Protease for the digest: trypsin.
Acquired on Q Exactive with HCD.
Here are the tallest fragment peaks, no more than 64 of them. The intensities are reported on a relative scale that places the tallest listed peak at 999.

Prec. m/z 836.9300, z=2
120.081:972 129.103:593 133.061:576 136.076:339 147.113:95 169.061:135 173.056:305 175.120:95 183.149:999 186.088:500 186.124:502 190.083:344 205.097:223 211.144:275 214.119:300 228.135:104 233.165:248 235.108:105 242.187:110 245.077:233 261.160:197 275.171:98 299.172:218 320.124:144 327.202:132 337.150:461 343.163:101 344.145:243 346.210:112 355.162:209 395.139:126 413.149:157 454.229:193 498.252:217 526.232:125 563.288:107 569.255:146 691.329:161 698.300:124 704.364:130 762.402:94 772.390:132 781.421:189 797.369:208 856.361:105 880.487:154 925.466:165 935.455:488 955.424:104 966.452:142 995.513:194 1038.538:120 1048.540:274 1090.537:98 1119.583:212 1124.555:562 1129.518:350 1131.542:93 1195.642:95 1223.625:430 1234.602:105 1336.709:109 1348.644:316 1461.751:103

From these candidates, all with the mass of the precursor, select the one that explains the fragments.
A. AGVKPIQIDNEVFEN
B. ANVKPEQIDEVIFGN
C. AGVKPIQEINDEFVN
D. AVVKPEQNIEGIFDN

B
Matching b and y ions: 2 for A, 9 for B, 2 for C and 1 for D.

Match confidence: firm
Assignments: y1 133.061 | y2 190.083 | y3 337.150 | b2 186.088 | b8 880.487 | b9 995.513 | b10 1124.555 | b11 1223.625 | b12 1336.709 | y2-NH3 173.056 | y3-NH3 320.124 | b2-NH3 169.061 | int DEV 344.145 | int PEQ 355.162 | immonium F 120.081